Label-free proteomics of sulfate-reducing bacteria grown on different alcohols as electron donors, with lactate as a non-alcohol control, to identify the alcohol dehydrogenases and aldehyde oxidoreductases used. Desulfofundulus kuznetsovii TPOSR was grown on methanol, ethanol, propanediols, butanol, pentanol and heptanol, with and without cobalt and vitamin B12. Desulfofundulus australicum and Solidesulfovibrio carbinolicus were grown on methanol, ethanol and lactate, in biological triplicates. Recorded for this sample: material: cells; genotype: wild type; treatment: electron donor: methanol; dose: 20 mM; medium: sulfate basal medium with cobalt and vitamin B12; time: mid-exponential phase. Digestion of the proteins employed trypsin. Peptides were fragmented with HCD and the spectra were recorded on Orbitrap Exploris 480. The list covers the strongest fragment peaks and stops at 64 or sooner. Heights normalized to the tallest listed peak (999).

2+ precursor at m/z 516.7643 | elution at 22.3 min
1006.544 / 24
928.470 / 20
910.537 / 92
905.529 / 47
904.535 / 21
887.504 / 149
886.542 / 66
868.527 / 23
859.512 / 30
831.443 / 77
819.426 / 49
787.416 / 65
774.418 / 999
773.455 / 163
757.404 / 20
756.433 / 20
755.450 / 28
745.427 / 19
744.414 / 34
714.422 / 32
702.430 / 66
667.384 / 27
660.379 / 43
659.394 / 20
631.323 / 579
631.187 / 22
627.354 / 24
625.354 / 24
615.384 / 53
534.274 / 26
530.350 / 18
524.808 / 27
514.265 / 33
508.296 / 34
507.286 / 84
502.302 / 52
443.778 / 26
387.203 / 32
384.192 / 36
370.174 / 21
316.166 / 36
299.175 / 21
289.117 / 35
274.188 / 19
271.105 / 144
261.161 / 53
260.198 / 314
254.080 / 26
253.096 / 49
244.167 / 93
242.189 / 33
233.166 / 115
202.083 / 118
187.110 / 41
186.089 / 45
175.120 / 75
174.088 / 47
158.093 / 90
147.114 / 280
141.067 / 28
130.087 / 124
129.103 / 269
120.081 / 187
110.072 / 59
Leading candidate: NSSIPFPDR
Est. probability: 0.99
PTMs: none | Formula: C45H69N13O15 | Calculated mass: 1031.5036 Da | Matched intensity: 28% | Cleavages seen: 6 of 8 | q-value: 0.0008 | Source protein: Alpha-glucan phosphorylase (C3Y92_19675, A0A4P6HPV6) | Precursor neutral mass: 1031.514 Da
Peaks accounted for:
1006.544 / 24 = none
928.470 / 20 = none
910.537 / 92 = none
905.529 / 47 = none
904.535 / 21 = none
887.504 / 149 = none
886.542 / 66 = none
868.527 / 23 = none
859.512 / 30 = none
831.443 / 77 = y7
819.426 / 49 = none
787.416 / 65 = none
774.418 / 999 = none
773.455 / 163 = none
757.404 / 20 = none
756.433 / 20 = none
755.450 / 28 = none
745.427 / 19 = none
744.414 / 34 = y6
714.422 / 32 = none
702.430 / 66 = none
667.384 / 27 = none
660.379 / 43 = none
659.394 / 20 = none
631.323 / 579 = y5
631.187 / 22 = none
627.354 / 24 = none
625.354 / 24 = none
615.384 / 53 = none
534.274 / 26 = y4
530.350 / 18 = none
524.808 / 27 = none
514.265 / 33 = none
508.296 / 34 = none
507.286 / 84 = none
502.302 / 52 = none
443.778 / 26 = none
387.203 / 32 = y3
384.192 / 36 = b4-H2O
370.174 / 21 = y3-NH3
316.166 / 36 = y5++
299.175 / 21 = none
289.117 / 35 = b3
274.188 / 19 = none
271.105 / 144 = b3-H2O
261.161 / 53 = none
260.198 / 314 = none
254.080 / 26 = none
253.096 / 49 = none
244.167 / 93 = none
242.189 / 33 = none
233.166 / 115 = none
202.083 / 118 = b2
187.110 / 41 = none
186.089 / 45 = none
175.120 / 75 = y1
174.088 / 47 = a2
158.093 / 90 = y1-NH3
147.114 / 280 = none
141.067 / 28 = none
130.087 / 124 = none
129.103 / 269 = none
120.081 / 187 = Imm-F
110.072 / 59 = none
Further peaks fit a co-eluting peptide: FLIREDLK (2+, m/z 517.31): y1 147.114, y2 260.198, b2 261.161, b4 530.350, b5 659.394, y6 773.455, b6 774.418, y7 886.542, b7 887.504